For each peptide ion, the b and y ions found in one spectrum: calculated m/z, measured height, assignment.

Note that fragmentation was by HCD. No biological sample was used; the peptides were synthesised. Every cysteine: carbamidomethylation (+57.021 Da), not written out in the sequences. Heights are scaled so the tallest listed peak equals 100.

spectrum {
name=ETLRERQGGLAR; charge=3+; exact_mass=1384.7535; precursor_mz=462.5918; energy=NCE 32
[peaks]
175.119   87 <y1>
231.098   10 <b2>
246.156   21 <y2>
359.240   10 <y3>
379.225   59 <y7²⁺>
393.217   36 <b6²⁺>
416.262   26 <y4>
443.746   74 <y8²⁺>
457.246   100 <b7²⁺>
473.283   74 <y5>
500.283   13 <b4>
514.268   28 <b9²⁺>
521.797   5 <y9²⁺>
570.810   62 <b10²⁺>
601.342   54 <y6>
606.328   49 <b11²⁺>
629.325   13 <b5>
}

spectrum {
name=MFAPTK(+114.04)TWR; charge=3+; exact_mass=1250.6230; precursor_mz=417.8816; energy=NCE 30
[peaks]
175.119   20 <y1>
231.627   1 <y3²⁺>
279.116   23 <b2>
350.153   11 <b3>
352.696   2 <y4²⁺>
361.198   20 <y2>
403.219   6 <y5²⁺>
451.746   100 <y6²⁺>
462.246   55 <y3>
487.264   14 <y7²⁺>
560.799   1 <y8²⁺>
704.384   22 <y4>
805.432   34 <y5>
902.484   28 <y6>
}

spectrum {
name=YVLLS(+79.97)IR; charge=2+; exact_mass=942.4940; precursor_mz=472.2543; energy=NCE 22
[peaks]
175.119   3 <y1>
263.139   60 <b2>
288.203   5 <y2>
341.188   9 <y5²⁺>
376.223   9 <b3>
390.723   2 <y6²⁺>
455.201   8 <y3>
568.285   13 <y4>
681.370   100 <y5>
780.438   9 <y6>
}

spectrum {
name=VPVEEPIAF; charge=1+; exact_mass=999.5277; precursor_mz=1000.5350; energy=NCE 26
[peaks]
197.128   6 <b2>
237.123   3 <y2>
296.197   3 <b3>
350.207   1 <y3>
425.239   13 <b4>
447.260   64 <y4>
554.282   100 <b5>
576.303   11 <y5>
651.335   13 <b6>
705.345   4 <y6>
764.419   36 <b7>
835.456   49 <b8>
901.467   10 <y8>
}

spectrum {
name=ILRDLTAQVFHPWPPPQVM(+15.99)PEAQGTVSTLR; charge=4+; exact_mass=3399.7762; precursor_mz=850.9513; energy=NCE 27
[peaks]
175.119   3 <y1>
288.203   1 <y2>
389.251   3 <y3>
456.269   2 <b8²⁺>
476.283   7 <y4>
505.803   3 <b9²⁺>
526.624   2 <b13³⁺>
558.975   20 <b14³⁺>
575.351   5 <y5>
579.809   65 <y11²⁺>
591.326   8 <b15³⁺>
623.677   2 <b16³⁺>
647.867   5 <b11²⁺>
653.327   14 <y12²⁺>
666.363   6 <b17³⁺>
676.399   5 <y6>
699.386   13 <b18³⁺>
702.861   3 <y13²⁺>
733.420   27 <y7>
748.398   4 <b19³⁺>
789.433   43 <b13²⁺>
837.959   18 <b14²⁺>
861.479   18 <y8>
886.486   5 <b15²⁺>
912.470   2 <y17²⁺>
932.516   24 <y9>
999.041   71 <b17²⁺>
1010.599   1 <b9>
1048.576   28 <b18²⁺>
1061.559   5 <y10>
1122.093   40 <b19²⁺>
1157.668   3 <b10>
1158.611   100 <y11>
1270.660   1 <b22²⁺>
1294.727   6 <b11>
1305.647   7 <y12>
1404.715   3 <y13>
1577.859   14 <b13>
}

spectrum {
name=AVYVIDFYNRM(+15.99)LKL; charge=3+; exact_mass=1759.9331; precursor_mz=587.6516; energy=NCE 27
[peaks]
171.113   26 <b2>
260.197   5 <y2>
334.176   12 <b3>
433.245   3 <b4>
550.800   7 <y8²⁺>
608.313   13 <y9²⁺>
664.855   55 <y10²⁺>
714.389   34 <y11²⁺>
790.460   1 <y6>
795.921   100 <y12²⁺>
845.455   2 <y13²⁺>
953.524   2 <y7>
1100.592   1 <y8>
1215.619   2 <y9>
}

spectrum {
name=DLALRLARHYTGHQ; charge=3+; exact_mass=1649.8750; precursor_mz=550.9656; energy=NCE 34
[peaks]
147.076   100 <y1>
229.118   9 <b2>
284.135   9 <y2>
300.155   4 <b3>
341.157   2 <y3>
371.667   2 <y6²⁺>
442.204   2 <y4>
455.285   11 <b8²⁺>
523.815   3 <b9²⁺>
541.778   4 <y9²⁺>
605.346   3 <b10²⁺>
655.870   9 <b11²⁺>
676.371   6 <y11²⁺>
684.381   61 <b12²⁺>
711.889   7 <y12²⁺>
742.327   2 <y6>
752.910   92 <b13²⁺>
909.563   3 <b8>
}